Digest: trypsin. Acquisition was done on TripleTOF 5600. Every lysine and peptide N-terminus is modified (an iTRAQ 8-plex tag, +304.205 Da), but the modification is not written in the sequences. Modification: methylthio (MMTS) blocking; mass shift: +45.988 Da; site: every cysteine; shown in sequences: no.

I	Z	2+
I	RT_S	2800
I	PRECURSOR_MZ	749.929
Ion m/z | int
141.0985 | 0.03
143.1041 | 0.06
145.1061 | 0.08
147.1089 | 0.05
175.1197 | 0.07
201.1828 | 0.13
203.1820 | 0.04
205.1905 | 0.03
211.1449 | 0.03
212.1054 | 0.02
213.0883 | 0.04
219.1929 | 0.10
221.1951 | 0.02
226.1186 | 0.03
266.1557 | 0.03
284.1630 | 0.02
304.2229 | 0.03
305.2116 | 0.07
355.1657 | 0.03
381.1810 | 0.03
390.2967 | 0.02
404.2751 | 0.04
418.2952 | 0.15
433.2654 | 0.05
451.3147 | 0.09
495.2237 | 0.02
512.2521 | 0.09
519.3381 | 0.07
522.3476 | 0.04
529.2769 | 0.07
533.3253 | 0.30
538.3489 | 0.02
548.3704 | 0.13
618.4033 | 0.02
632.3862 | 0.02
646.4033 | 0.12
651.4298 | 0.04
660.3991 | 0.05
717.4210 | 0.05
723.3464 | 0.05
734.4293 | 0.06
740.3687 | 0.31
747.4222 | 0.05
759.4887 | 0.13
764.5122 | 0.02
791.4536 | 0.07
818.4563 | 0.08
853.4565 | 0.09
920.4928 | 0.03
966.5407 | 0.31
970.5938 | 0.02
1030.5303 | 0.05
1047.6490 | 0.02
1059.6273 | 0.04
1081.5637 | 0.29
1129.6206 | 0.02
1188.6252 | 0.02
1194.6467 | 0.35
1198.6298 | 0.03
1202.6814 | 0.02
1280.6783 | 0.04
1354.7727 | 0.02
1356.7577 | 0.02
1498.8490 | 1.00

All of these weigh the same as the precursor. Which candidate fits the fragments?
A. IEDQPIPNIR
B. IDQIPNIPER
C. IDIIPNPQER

C, sequence IDIIPNPQER. The b and y ion matches total 3 for A, 5 for B and 11 for C.

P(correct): 99%
Interpreted peaks: 1498.8490 precursor; 740.3687 y6; 966.5407 y8; 533.3253 b2; 1081.5637 y9; 418.2952 b1; 759.4887 b4; 646.4033 b3; 512.2521 y4-NH3; 853.4565 y7; 175.1197 y1; 305.2116 tag ion; 529.2769 y4; 723.3464 y6-NH3; 970.5938 b6; 390.2967 a1; 618.4033 a3